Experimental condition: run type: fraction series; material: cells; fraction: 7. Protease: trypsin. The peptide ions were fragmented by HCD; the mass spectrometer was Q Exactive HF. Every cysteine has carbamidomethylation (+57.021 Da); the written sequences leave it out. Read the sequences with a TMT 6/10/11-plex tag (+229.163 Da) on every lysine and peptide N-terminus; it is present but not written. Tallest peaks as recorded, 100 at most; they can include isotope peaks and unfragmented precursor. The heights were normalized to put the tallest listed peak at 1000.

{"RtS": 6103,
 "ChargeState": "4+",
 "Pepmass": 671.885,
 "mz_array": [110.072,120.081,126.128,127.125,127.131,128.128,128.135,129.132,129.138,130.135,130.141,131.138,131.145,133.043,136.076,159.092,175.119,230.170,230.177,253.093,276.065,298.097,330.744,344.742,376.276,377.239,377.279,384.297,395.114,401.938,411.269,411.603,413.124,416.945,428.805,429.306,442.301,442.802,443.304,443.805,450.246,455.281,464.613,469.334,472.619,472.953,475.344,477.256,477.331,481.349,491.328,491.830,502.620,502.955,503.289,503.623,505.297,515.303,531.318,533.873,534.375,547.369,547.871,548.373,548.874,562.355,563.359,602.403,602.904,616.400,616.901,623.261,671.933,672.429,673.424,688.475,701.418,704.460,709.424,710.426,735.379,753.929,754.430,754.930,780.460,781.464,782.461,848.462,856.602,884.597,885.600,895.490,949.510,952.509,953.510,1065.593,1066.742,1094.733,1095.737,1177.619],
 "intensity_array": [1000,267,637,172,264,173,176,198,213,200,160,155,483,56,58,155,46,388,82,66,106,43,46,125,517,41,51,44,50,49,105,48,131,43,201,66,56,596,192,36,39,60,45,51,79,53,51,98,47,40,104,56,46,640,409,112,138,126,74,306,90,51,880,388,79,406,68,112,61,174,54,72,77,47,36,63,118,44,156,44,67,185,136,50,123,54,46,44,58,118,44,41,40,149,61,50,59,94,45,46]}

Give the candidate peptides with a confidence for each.
TKPVPLHCDIIGDAFWK - 0.99

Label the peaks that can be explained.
[(110.072, "imm(H)"), (120.081, "imm(F)"), (126.128, "tag reporter"), (127.125, "tag reporter"), (127.131, "tag reporter"), (128.128, "tag reporter"), (128.135, "tag reporter"), (129.132, "tag reporter"), (129.138, "tag reporter"), (130.135, "tag reporter"), (130.141, "tag reporter"), (131.138, "tag reporter"), (131.145, "tag reporter"), (133.043, "imm(C(cam))"), (159.092, "imm(W)"), (230.170, "tag ion"), (276.065, "internal-CD"), (298.097, "internal-HC"), (344.742, "b2^2"), (376.276, "y1"), (377.279, "y1 iso1"), (411.269, "b7^3"), (411.603, "b7^3 iso1"), (413.124, "internal-HCD"), (442.802, "b4^2"), (443.304, "b4^2 iso1"), (443.805, "b4^2 iso2"), (464.613, "b8^3"), (491.328, "b5^2"), (491.830, "b5^2 iso1"), (502.955, "b9^3"), (503.289, "b9^3 iso1"), (503.623, "b9^3 iso2"), (547.871, "b6^2"), (548.373, "b6^2 iso1"), (548.874, "b6^2 iso2"), (562.355, "y2"), (563.359, "y2 iso1"), (616.400, "b7^2"), (616.901, "b7^2 iso1"), (623.261, "internal-PLHCD"), (688.475, "b2"), (709.424, "y3"), (710.426, "y3 iso1"), (753.929, "b9^2"), (754.430, "b9^2 iso1"), (754.930, "b9^2 iso2"), (780.460, "y4"), (781.464, "y4 iso1"), (782.461, "y4 iso2"), (856.602, "a4"), (884.597, "b4"), (885.600, "b4 iso1"), (895.490, "y5"), (952.509, "y6"), (953.510, "y6 iso1"), (1065.593, "y7"), (1066.742, "a6"), (1094.733, "b6"), (1095.737, "b6 iso1")]

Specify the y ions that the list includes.
y1, y2, y3, y4, y5, y6 and y7.

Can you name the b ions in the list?
b2, b4, b5, b6, b7, b8 and b9.

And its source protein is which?
Probable tRNA(His) guanylyltransferase (THG1L, Q9NWX6), residues 272 to 288.

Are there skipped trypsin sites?
None.